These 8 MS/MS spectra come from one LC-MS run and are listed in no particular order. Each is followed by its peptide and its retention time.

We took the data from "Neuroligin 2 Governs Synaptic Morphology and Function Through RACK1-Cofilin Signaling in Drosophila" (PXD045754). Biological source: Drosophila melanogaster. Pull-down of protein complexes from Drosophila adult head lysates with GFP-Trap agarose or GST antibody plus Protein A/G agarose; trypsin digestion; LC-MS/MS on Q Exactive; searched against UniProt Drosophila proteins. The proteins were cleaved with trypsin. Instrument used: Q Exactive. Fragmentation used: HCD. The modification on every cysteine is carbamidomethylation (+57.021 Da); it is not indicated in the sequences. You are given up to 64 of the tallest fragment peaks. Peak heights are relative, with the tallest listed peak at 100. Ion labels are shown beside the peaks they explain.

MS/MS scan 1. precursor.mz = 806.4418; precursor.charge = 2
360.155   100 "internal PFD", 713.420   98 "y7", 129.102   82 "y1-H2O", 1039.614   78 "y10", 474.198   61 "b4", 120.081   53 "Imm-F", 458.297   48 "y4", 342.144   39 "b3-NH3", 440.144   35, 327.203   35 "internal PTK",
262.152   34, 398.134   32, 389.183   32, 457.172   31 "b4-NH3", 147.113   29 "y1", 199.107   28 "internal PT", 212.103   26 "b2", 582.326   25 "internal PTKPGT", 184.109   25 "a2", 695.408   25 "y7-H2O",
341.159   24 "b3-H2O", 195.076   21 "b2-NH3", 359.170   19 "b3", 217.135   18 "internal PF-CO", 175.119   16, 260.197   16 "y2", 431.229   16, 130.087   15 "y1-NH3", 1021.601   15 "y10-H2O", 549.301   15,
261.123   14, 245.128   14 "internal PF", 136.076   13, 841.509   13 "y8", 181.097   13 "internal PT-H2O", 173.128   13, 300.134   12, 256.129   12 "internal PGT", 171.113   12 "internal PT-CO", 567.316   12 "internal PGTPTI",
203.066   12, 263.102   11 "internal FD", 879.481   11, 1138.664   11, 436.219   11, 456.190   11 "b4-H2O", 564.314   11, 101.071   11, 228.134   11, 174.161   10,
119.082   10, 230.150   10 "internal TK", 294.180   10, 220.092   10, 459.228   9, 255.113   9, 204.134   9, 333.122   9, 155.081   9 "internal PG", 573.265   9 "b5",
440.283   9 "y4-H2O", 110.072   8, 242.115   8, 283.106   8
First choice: NPFDVPTKPGTPTIK
Reliability: firm
tR = 43.7 min

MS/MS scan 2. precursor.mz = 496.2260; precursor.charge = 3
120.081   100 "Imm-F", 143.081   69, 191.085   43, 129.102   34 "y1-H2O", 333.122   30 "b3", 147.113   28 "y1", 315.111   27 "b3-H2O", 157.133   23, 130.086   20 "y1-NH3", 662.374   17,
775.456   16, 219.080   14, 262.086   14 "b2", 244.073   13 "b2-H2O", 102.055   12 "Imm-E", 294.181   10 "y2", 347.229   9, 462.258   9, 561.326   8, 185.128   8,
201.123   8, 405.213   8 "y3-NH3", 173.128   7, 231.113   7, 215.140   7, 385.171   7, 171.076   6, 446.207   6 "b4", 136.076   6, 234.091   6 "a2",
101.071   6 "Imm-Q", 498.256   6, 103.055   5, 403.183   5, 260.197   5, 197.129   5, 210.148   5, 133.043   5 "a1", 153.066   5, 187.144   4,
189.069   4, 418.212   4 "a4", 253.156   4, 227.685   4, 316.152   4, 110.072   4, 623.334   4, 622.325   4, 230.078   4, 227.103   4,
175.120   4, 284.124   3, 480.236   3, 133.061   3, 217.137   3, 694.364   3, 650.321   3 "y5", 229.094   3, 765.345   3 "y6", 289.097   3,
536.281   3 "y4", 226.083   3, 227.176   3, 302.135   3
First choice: CTAIEFDNNQFK
Reliability: firm
tR = 44.9 min

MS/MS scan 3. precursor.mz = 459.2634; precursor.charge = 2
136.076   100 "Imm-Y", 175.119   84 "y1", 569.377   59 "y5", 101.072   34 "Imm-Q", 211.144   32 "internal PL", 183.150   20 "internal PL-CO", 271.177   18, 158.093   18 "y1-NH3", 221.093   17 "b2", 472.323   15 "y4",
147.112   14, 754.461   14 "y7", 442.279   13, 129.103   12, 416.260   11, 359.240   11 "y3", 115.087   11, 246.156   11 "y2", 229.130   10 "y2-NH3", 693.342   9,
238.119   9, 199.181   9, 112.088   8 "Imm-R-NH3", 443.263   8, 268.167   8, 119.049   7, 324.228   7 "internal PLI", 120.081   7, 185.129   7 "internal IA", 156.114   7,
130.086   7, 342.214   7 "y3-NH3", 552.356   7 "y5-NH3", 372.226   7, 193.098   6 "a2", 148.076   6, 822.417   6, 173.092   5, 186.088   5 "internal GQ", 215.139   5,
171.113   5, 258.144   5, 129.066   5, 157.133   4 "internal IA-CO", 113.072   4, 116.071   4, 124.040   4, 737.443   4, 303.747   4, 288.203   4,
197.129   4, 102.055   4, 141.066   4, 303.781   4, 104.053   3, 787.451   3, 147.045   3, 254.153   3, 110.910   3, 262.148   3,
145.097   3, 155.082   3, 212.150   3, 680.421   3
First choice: YGQPLIAR
Reliability: firm
tR = 33.5 min

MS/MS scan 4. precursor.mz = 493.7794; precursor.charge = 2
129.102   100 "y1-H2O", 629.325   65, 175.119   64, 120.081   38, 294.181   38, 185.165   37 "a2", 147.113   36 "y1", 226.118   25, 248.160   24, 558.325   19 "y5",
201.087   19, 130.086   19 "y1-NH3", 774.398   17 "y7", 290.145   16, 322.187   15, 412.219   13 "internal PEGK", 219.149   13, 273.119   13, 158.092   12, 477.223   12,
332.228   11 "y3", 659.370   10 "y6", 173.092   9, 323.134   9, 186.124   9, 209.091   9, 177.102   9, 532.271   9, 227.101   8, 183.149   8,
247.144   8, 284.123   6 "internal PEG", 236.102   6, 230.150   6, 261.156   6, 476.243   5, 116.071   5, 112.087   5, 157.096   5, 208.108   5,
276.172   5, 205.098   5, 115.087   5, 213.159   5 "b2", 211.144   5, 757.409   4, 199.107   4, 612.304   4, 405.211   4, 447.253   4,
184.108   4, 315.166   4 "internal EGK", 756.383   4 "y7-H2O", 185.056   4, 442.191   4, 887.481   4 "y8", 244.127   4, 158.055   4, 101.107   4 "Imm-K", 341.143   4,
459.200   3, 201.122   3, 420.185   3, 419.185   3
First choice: VIDTPEGKK
Reliability: firm
tR = 13.2 min

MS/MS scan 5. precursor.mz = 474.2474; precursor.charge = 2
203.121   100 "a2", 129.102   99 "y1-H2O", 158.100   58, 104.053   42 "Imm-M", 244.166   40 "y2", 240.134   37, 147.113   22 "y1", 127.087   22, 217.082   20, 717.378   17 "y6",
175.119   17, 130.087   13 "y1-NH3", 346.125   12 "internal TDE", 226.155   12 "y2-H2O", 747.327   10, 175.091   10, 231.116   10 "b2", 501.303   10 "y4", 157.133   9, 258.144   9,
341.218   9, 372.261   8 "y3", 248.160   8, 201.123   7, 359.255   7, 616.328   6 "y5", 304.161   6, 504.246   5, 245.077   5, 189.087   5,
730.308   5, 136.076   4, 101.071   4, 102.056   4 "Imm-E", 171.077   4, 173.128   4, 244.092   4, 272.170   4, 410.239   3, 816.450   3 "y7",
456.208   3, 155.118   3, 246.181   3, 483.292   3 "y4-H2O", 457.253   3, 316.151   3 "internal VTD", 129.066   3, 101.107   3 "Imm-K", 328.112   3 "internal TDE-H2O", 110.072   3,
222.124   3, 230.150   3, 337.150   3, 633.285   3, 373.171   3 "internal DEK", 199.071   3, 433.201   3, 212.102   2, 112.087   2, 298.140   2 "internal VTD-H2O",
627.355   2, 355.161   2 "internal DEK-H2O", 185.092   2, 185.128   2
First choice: MVTDEKPK
Reliability: firm
tR = 12.4 min

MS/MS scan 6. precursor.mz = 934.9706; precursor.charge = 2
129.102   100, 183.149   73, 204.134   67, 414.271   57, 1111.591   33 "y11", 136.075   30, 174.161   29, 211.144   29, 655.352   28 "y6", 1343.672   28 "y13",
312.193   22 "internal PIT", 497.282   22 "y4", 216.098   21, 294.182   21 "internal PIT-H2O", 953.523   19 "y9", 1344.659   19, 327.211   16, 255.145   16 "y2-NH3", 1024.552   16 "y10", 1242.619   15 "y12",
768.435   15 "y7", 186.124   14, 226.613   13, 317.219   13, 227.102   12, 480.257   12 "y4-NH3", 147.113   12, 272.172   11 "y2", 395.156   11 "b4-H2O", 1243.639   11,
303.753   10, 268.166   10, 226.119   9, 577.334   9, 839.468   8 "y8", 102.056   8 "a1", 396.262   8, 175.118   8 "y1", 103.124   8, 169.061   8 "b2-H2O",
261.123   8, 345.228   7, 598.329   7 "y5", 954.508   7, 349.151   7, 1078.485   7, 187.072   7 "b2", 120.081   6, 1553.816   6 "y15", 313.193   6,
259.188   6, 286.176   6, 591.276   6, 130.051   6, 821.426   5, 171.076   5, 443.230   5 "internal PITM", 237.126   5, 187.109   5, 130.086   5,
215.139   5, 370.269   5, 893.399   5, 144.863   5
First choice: EGEPITMSANAIGTPQPR
Reliability: good
tR = 42.5 min

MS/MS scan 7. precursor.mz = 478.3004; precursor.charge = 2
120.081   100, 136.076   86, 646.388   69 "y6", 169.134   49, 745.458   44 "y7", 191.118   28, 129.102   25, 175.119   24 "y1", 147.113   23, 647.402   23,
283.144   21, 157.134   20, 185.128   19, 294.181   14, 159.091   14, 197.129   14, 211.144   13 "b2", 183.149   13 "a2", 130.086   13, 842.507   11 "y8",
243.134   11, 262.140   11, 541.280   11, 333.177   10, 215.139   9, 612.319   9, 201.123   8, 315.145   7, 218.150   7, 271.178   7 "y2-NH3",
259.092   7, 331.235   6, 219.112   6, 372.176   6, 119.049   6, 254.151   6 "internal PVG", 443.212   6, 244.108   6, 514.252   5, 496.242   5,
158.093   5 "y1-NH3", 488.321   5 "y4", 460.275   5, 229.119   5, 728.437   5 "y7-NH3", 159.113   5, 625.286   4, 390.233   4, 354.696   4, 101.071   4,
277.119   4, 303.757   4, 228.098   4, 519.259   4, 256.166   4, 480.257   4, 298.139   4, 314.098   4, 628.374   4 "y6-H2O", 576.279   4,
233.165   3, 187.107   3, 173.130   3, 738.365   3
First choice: LPVGTSIIR
Reliability: firm
tR = 45.5 min

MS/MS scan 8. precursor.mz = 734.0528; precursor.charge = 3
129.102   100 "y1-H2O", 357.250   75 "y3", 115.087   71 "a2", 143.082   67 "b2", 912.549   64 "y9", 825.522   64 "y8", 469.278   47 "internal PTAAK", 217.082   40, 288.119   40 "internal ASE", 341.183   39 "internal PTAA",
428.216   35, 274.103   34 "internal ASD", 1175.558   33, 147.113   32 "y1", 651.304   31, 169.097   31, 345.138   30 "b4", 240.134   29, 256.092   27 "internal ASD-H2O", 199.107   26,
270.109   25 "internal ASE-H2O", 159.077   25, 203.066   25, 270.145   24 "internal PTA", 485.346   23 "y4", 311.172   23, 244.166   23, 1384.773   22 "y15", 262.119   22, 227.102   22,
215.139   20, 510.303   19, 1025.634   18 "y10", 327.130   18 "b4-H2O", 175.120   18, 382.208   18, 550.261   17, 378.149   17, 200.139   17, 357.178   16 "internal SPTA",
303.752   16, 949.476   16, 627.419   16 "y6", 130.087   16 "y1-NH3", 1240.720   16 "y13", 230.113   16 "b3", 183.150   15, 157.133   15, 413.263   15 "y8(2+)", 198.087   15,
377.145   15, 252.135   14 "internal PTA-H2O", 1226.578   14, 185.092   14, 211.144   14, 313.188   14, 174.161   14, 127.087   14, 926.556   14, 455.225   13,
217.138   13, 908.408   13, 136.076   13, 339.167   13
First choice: AASDASEALGSGSALSPTAAKPIK
Reliability: firm
tR = 38.9 min